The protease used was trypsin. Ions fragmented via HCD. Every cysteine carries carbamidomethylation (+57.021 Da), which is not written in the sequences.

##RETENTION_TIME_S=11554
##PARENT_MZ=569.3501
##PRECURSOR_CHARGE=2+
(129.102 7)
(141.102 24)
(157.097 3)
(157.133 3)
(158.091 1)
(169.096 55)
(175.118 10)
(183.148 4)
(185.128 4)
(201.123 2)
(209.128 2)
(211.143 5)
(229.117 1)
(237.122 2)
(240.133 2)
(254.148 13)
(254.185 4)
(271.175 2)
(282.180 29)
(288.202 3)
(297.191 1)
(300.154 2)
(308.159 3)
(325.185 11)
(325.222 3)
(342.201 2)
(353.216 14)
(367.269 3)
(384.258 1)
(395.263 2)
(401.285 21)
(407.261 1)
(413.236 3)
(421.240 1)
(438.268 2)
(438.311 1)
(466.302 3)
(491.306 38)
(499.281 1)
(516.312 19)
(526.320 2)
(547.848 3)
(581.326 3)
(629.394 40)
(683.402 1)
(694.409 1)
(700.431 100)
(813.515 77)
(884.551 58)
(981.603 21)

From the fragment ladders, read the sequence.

Given a precursor m/z of 569.3501 and a charge of 2+, the neutral mass equals 1136.686 Da.

y ladder, read from the C-terminal end, beginning with water plus a proton (19.018):
y1 175.118: +156.100 = R
y2 288.202: +113.084 = L/I
y3 401.285: +113.083 = L/I
y4 516.312: +115.027 = D
y5 629.394: +113.082 = L/I
y6 700.431: +71.037 = A
y7 813.515: +113.084 = L/I
y8 884.551: +71.036 = A
y9 981.603: +97.052 = P
Step from the last y ion to MH+: 156.09 = a gap, perhaps R, or G + V

Start at 1.007 (a proton) and follow the b series from the N-terminus:
b 157.097: +156.090 = a gap, perhaps R, or G + V
b 254.148: +97.051 = P
b 325.185: +71.037 = A
b 438.268: +113.083 = L/I

Combined: (156.090 Da)PALALDLLR. These steps give only the mass of each gap. Any L could be I.

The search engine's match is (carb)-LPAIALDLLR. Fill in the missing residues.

- (carb)-L: calculated 156.090, observed 156.090
Total: 1136.692 Da calculated, 1136.686 Da from the precursor.

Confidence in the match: confident
What each peak is:
175.118: y1 +R
288.202: y2 +L
401.285: y3 +L
516.312: y4 +D
629.394: y5 +L
700.431: y6 +A
813.515: y7 +I
407.261: y7++
884.551: y8 +A
981.603: y9 +P
491.306: y9++
157.097: b1 +(carb)-L
254.148: b2 +P
325.185: b3 +A
438.268: b4 +I
158.091: y1-NH3
271.175: y2-NH3
384.258: y3-NH3
499.281: y4-NH3
683.402: y6-NH3
129.102: a1
297.191: a3
141.102: int(PA-CO)
157.133: int(AI-CO)
169.096: int(PA)
185.128: int(AI)
201.123: int(LD-CO)
229.117: int(LD)
282.180: int(PAI)
300.154: int(ALD)
342.201: int(LDL)
353.216: int(PAIA)
413.236: int(IALD)
466.302: int(PAIAL)
581.326: int(PAIALD)